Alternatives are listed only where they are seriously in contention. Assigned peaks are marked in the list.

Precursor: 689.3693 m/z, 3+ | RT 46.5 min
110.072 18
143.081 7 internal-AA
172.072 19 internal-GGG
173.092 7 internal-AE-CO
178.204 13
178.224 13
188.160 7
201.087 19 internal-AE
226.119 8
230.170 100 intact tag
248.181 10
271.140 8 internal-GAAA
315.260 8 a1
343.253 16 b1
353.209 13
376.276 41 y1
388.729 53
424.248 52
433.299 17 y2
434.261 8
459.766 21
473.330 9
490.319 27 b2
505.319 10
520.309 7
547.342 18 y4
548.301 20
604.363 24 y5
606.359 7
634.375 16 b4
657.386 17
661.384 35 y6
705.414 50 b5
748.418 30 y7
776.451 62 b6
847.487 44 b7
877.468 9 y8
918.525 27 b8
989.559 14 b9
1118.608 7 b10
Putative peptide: (tmt)-LFSGAAAAAEAESGGGGGK(tmt)
Estimated confidence: 0.99
Elemental formula: C83[13C]8H146N22[15N]2O30
Theoretical neutral mass: 2065.0846 Da
Precursor mass error: +0.7 ppm
Intensity explained: 68%
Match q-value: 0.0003
Taxon: Mus musculus
Observed mass: 2065.086 Da
Specificity: one end was not made by the enzyme
Order taken from the database: S3-G4

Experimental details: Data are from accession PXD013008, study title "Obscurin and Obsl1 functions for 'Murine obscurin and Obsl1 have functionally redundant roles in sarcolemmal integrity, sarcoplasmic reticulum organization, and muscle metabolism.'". Material from Mus musculus was analysed. Experimental condition: run type: fraction series; material: soleus muscle. Enzyme used for proteolysis: trypsin. Tandem mass spectra were obtained on LTQ Orbitrap Elite by means of HCD fragmentation.